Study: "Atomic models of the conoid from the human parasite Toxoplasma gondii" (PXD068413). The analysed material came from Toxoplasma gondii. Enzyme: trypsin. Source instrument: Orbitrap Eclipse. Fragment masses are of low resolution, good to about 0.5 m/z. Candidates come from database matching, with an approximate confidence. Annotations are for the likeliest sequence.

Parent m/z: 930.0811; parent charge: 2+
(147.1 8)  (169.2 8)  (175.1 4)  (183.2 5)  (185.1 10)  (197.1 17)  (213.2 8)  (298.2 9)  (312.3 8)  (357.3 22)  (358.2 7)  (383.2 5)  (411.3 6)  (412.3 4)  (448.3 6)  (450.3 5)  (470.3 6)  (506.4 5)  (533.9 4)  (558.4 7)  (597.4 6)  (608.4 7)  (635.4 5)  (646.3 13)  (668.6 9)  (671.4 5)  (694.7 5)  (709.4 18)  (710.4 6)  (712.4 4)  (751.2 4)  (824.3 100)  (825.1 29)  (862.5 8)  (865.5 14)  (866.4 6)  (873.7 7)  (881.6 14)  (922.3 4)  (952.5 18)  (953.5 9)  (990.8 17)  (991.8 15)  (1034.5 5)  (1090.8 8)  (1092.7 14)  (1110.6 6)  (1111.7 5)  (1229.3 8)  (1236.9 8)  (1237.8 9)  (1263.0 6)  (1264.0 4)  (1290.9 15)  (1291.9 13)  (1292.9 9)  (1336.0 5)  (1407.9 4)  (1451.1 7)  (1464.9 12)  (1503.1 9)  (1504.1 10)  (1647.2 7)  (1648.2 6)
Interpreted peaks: [(147.1, "y_1"), (185.1, "a_2"), (213.2, "b_2"), (357.3, "y_3"), (358.2, "y_3 13C"), (470.3, "y_4"), (506.4, "b_5-H2O"), (668.6, "y_12^2"), (824.3, "y_15^2"), (873.7, "y_16^2"), (990.8, "y_9"), (1236.9, "y_11"), (1290.9, "a_12"), (1336.0, "y_12"), (1451.1, "y_13"), (1503.1, "b_14"), (1504.1, "b_14 13C"), (1647.2, "y_15"), (1648.2, "y_15 13C")]
Possible peptides:
1) LVPVDVFVPRPVAIPIK [99%]
Modified residues: none | Calculated monoisotopic mass: 1858.1444 Da | Matched intensity: 41% | Protein match: Alveolin domain containing intermediate filament IMC7 (IMC7, S8GJM7) | Position in protein: 195-211 | Neutral mass: 1858.148 Da